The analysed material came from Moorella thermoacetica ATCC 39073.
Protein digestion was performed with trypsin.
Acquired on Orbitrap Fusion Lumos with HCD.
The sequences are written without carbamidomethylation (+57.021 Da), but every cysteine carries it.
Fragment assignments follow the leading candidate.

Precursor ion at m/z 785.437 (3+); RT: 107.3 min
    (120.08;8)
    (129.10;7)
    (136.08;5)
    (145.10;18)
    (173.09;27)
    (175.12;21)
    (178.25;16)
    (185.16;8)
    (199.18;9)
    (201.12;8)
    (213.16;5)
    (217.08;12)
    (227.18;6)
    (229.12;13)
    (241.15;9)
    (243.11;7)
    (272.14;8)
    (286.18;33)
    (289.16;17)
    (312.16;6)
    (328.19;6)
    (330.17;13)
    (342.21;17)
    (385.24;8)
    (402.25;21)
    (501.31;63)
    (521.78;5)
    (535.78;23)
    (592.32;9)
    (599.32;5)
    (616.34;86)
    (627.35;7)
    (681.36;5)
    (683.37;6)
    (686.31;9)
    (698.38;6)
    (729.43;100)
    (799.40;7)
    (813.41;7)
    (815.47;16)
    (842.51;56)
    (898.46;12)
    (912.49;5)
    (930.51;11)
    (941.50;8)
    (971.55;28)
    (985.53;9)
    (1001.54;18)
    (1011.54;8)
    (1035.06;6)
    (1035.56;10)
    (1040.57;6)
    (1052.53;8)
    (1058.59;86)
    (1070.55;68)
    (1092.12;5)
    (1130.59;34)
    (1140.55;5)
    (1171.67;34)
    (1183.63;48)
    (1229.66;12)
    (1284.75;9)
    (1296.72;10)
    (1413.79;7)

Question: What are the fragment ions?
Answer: 175.12 (y1+) | 289.16 (y2+) | 402.25 (y3+) | 501.31 (y4+) | 616.34 (y5+) | 729.43 (y6+) | 842.51 (y7+) | 971.55 (y8+) | 1058.59 (y9+) | 1171.67 (y10+) | 1284.75 (y11+) | 1413.79 (y12+) | 985.53 (y17++) | 1035.06 (y18++) | 173.09 (b2+) | 286.18 (b3+) | 385.24 (b4+) | 627.35 (b6+) | 698.38 (b7+) | 813.41 (b8+) | 941.50 (b9+) | 1070.55 (b10+) | 535.78 (b10++) | 1183.63 (b11+) | 592.32 (b11++) | 1296.72 (b12+) | 272.14 (y2-NH3+) | 1040.57 (y9-H2O+) | 681.36 (b7-NH3+) | 1052.53 (b10-H2O+) | 683.37 (b13-H2O++) | 145.10 (a2+) | 185.16 (int IV-CO) | 199.18 (int II-CO) | 201.12 (int IS) | 213.16 (int IV) | 217.08 (int SE) | 227.18 (int II) | 229.12 (int ID) | 243.11 (int NQ) | 312.16 (int ISE-H2O) | 328.19 (int IDV) | 330.17 (int ISE) | 342.21 (int LID) | 1035.56 (y18++ isotope)

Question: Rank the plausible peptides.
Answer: TAIVNQADKEIISELIDVLNR
Posterior probability: 99%

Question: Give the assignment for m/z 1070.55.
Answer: The annotation at m/z 1070.55 is b10+, which stands for the first 10 residues (TAIVNQADKE), charge 1+.

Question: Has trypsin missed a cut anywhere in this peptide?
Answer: 1 left uncut: after K9.